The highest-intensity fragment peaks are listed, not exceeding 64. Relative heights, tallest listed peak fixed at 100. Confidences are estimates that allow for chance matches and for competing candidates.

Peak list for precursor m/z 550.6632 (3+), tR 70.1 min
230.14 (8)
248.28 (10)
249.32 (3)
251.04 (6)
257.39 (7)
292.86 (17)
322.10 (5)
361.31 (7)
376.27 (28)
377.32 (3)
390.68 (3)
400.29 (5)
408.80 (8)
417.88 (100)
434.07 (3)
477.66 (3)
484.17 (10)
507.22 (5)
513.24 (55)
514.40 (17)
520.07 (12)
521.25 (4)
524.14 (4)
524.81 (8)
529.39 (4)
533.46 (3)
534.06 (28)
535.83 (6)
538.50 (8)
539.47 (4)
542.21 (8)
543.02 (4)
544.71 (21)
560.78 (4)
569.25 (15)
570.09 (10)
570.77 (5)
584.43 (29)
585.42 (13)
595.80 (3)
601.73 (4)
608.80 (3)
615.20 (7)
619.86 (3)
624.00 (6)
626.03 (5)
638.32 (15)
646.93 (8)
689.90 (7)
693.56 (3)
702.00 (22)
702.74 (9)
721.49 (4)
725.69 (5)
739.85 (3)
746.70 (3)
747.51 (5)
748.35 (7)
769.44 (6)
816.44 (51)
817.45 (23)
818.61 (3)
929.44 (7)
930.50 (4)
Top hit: (tmt)-LSALSDLHAHK(tmt)
Certainty: very likely
Formula: C68[13C]8H126N18[15N]2O20
Error: +0.7 ppm
Explained intensity: 62%
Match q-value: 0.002
Observed mass: 1648.968 Da
Cleavage: one end was not made by the enzyme
Labelled peaks: y5^2+ at 417.88, y2 at 513.24, b6 at 816.44, y3 at 584.43, b8^2+ at 534.06, y1 at 376.27, b6 isotope at 817.45, prec-18^3+ at 544.71, y3^2+ at 292.86, y2 isotope at 514.40, b9^2+ at 569.25, b10^2+ at 638.32, y3 isotope at 585.42, b6^2+ at 408.80, b7 at 929.44, y4 at 721.49, b7 isotope at 930.50, y1 isotope at 377.32

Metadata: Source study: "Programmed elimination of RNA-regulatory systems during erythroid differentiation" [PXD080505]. Species listed for the study: Homo sapiens and Mus musculus. Protease: trypsin. How were the ions fragmented? By CID. MS2 resolution: low (0.5 m/z tolerance).